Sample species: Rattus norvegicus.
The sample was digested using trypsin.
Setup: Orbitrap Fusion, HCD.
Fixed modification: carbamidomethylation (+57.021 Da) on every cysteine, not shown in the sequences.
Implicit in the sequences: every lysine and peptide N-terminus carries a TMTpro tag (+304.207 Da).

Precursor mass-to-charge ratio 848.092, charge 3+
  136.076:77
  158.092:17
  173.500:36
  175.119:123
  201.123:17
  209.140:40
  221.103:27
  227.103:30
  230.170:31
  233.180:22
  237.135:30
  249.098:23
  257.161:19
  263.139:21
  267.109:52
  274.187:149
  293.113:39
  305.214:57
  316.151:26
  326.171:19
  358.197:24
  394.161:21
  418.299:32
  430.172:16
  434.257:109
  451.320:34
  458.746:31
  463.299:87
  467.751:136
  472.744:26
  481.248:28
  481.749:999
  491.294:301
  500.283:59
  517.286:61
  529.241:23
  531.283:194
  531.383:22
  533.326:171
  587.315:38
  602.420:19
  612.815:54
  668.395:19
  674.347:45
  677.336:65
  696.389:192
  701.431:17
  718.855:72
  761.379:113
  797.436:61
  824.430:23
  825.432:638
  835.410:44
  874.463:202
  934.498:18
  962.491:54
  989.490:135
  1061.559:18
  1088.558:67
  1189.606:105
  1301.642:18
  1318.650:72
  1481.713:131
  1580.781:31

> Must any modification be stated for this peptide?
No, none.

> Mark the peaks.
136.076 is imm Y, 158.092 is y1-NH3, 175.119 is y1, 201.123 is int. TV, 209.140 is int. HV-CO, 227.103 is int. PE, 237.135 is int. HV, 249.098 is int. EH-H2O, 257.161 is y2-NH3, 263.139 is int. VY, 267.109 is int. EH, 274.187 is y2, 293.113 is int. YE, 305.214 is cleaved tag, 316.151 is int. TVD, 326.171 is int. PEV, 394.161 is int. YET, 430.172 is int. YEH, 434.257 is b1, 472.744 is b5-H2O++, 481.749 is b5++, 500.283 is y4, 529.241 is int. VYEH, 531.283 is b6++, 533.326 is b2, 587.315 is y5, 612.815 is b7++, 668.395 is a3, 674.347 is y6, 677.336 is b8++, 696.389 is b3, 718.855 is b9-H2O++, 761.379 is y7, 797.436 is a4, 825.432 is b4, 874.463 is y8, 934.498 is a5, 962.491 is b5, 989.490 is y9, 1061.559 is b6, 1088.558 is y10, 1189.606 is y11, 1318.650 is y12, 1481.713 is y13, 1580.781 is y14

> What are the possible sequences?
EVYEHVYETVDISSSPEVR
Estimated confidence: confident, 99%
Runners-up: -